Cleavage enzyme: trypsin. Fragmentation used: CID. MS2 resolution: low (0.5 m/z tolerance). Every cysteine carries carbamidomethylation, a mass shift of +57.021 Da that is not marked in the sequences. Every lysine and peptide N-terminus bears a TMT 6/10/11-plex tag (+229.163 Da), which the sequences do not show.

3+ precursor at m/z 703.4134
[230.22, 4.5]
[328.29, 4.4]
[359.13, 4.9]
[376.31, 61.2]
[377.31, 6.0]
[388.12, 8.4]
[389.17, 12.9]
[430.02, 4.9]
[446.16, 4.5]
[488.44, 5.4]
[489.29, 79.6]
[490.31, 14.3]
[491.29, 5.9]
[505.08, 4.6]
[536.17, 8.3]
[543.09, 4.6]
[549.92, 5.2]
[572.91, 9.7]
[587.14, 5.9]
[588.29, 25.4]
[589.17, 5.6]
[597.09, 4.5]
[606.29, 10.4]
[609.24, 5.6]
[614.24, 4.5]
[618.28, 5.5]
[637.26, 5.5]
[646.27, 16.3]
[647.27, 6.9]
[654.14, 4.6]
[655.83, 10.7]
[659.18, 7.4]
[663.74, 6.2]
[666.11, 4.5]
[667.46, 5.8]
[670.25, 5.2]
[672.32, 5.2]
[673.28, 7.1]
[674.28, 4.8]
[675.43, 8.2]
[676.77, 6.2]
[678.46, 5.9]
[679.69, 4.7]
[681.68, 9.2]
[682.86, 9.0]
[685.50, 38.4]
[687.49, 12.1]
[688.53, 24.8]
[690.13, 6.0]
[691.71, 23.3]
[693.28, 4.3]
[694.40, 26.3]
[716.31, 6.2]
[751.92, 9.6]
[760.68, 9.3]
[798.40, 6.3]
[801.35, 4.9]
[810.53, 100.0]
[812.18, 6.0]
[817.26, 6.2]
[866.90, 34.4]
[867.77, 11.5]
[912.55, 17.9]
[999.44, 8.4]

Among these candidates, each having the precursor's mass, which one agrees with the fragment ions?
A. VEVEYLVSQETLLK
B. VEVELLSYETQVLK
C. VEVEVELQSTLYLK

VEVELLSYETQVLK, option B. Counting the matched b and y ions gives 2 for A, 9 for B and 3 for C.

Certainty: 99%
Ions assigned:
376.31	y1
489.29	y2
588.29	y3
716.31	y4
655.83	y9^2
912.55	b6
999.44	b7
760.68	b11^2
810.53	b12^2
866.90	b13^2
572.91	b8-18^2
751.92	b11-18^2
646.27	b9^2 or y9-18^2
377.31	y1 13C
490.31	y2 13C
589.17	y3 13C